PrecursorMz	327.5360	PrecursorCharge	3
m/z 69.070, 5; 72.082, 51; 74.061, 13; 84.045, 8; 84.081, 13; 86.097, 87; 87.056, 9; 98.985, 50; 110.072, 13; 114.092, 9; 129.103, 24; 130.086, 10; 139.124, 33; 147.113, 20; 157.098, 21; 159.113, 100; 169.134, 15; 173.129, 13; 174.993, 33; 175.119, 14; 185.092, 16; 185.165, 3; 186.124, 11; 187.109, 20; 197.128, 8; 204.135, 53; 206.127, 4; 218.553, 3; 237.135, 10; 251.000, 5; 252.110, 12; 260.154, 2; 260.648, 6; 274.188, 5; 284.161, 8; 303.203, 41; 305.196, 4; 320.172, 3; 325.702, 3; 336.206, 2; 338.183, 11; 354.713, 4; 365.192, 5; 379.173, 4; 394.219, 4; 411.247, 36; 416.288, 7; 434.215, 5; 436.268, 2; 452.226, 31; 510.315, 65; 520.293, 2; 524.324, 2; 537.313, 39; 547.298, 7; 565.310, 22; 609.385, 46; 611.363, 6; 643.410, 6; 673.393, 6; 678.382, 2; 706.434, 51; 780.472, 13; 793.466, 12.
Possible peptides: {"TVHNIIVGK": "99%"}
Chemical formula: C44H77N13O12; Monoisotopic mass: 979.5815 Da; Precursor error: +4.8 ppm; Intensity explained: 46%; Cleavages seen: 7 of 8
Fragment assignments: 72.082 is imm(V), 74.061 is y1^2, 84.081 is imm(K-17), 86.097 is imm(L/I), 87.056 is imm(N), 110.072 is imm(H), 129.103 is y1-18, 130.086 is y1-17, 147.113 is y1, 173.129 is a2, 186.124 is y2-18, 187.109 is y2-17, 204.135 is y2, 303.203 is y3, 320.172 is b3-18, 338.183 is b3, 365.192 is int HNI, 416.288 is y4, 434.215 is b4-18, 452.226 is b4, 537.313 is a5, 547.298 is b5-18, 565.310 is b5, 643.410 is y6, 780.472 is y7
Probable co-eluting peptide: SVSPVVHVR/3 at m/z 327.19, with 175.119 is y1, 274.188 is y2, 411.247 is y3, 510.315 is y4, 609.385 is y5, 706.434 is y6, 793.466 is y7

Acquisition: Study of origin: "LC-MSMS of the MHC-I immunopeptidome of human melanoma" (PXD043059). The origin of the sample is Homo sapiens. Sample conditions: extract: MHC class I immunoprecipitated peptides. The peptides went into the measurement without being digested by a protease. Mass spectrometer used: orbitrap.